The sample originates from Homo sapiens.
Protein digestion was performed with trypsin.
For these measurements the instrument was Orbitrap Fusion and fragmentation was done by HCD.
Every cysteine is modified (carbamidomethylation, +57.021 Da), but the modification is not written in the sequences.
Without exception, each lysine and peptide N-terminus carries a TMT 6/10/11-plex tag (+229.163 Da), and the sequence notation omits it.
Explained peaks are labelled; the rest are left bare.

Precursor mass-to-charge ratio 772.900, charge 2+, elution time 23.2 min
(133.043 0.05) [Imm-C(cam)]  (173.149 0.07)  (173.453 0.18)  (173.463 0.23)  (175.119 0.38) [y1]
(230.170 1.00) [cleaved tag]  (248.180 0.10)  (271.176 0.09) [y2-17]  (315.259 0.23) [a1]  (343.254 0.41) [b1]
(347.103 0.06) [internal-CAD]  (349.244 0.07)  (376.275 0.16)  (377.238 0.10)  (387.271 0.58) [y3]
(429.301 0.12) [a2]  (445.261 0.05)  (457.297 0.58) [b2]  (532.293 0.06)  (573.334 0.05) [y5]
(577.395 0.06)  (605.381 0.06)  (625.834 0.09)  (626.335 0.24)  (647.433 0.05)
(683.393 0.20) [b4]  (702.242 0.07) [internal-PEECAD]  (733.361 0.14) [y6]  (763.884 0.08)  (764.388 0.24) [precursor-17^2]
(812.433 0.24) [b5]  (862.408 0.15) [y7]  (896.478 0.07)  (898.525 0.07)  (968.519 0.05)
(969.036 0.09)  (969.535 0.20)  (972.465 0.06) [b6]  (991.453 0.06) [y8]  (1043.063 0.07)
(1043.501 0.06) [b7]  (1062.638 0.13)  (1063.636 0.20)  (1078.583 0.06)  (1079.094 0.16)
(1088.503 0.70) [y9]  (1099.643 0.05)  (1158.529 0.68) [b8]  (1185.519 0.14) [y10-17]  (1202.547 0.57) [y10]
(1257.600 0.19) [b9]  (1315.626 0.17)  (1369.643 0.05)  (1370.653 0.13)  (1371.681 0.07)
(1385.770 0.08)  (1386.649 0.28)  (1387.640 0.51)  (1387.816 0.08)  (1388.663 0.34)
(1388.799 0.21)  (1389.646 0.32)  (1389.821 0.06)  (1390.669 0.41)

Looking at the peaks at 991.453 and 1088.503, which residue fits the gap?
The match is proline (P): gap 97.050, residue mass 97.053.

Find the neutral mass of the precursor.
From (m/z − 1.00728) × 2 we get 1543.785 Da.

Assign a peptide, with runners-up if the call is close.
LNPEECADVLR (prob. 0.99)

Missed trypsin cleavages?
Zero.